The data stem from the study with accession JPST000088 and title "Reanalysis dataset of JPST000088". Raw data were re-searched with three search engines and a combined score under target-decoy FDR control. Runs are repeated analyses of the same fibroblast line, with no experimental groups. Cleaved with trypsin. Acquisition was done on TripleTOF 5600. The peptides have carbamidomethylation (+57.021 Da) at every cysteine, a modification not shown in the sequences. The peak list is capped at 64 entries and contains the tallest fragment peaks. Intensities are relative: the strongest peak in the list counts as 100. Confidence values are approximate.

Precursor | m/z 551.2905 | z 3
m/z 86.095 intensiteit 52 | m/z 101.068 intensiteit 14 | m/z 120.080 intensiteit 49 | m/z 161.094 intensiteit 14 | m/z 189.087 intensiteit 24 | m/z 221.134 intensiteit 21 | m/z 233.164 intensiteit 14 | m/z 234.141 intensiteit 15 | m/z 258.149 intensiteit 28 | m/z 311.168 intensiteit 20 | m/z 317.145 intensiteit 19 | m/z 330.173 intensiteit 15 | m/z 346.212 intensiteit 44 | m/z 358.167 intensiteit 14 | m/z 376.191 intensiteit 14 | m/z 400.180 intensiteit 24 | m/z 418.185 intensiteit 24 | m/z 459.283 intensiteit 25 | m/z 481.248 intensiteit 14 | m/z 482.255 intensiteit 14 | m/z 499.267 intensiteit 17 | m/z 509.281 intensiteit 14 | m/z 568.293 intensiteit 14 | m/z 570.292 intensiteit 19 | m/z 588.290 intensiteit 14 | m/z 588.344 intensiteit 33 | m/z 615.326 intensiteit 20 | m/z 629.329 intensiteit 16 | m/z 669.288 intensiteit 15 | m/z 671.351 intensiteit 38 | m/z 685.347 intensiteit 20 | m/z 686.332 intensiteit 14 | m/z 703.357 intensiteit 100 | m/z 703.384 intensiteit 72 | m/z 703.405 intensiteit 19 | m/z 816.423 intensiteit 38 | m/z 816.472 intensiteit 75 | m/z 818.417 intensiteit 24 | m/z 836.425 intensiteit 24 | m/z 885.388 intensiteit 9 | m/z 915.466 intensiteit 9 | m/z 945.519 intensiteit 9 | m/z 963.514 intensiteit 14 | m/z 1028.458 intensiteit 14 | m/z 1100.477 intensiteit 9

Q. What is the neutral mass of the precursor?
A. With 1.00728 as the proton mass, (m/z − 1.00728) × 3 = 1650.850 Da.

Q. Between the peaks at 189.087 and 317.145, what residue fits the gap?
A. The gap equals 128.058 and corresponds to glutamine (Q), which has a residue mass of 128.059.

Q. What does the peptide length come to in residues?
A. Length: 15 residues.

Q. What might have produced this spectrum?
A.
1) TSQTVATFLDELAQK (prob. 99%)

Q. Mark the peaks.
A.
| m/z | ion |
|---|---|
| 86.10 | imm. L/I |
| 120.08 | imm. F |
| 161.09 | a2 |
| 189.09 | b2 |
| 258.15 | y2-NH3 |
| 317.15 | b3 |
| 346.21 | y3 |
| 400.18 | b4-H2O |
| 418.19 | b4 |
| 482.26 | y8++ |
| 568.29 | y10++ |
| 570.29 | b6-H2O |
| 588.29 | b6 |
| 588.34 | y5 |
| 685.35 | y6-H2O |
| 686.33 | y6-NH3 |
| 703.36 | y6 |
| 818.42 | b8-H2O |
| 836.43 | b8 |
| 945.52 | y8-H2O |
| 963.51 | y8 |

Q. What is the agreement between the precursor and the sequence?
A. The theoretical value, m/z 551.2894, yields a relative error of +1.9 ppm.